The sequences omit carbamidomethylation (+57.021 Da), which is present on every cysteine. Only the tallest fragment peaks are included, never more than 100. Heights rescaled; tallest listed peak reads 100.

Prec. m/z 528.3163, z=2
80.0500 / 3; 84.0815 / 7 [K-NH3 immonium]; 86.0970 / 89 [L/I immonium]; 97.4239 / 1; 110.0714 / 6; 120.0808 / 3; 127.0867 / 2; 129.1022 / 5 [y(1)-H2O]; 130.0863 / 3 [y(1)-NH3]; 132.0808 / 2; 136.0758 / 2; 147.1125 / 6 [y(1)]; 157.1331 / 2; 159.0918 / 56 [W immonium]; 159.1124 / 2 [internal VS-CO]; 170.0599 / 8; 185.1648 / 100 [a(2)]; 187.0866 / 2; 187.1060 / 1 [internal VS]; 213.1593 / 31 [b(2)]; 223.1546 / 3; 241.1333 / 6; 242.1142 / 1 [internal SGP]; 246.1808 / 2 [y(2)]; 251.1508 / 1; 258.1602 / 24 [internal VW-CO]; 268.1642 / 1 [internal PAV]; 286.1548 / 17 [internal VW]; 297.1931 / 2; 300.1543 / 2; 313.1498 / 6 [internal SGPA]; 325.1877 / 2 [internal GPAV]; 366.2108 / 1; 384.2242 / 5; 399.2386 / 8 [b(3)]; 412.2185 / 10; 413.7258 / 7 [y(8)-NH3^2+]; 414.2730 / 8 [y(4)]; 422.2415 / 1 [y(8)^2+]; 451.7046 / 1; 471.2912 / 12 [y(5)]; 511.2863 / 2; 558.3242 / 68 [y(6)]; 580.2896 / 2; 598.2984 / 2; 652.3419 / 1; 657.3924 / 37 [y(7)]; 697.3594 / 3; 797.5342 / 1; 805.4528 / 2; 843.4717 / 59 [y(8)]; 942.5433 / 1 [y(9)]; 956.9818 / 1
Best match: IVWVSGPAVK, 0.99
Modified residues: none
Precursor error: +0.5 ppm
Matched intensity: 88%
Backbone bonds with an ion: 8 of 9
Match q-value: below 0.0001
Protein: A-type ATP synthase subunit A (atpA, A0A060HN08)
Precursor neutral mass: 1054.618 Da

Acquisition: Sampled organism(s): Nitrososphaera viennensis EN76. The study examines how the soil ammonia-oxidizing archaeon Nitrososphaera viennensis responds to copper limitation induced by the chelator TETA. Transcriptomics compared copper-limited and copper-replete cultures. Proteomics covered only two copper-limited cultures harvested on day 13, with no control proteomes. Sample details: strain: EN76; material: cells; treatment: copper limitation (TETA chelator); time: 13 days; extract: TRIzol protein extract. Protease used: trypsin. The experiment used Q Exactive Plus as its mass spectrometer. Peaks come from MaxQuant's processed lists, in which most multiply charged fragments are given as 1+.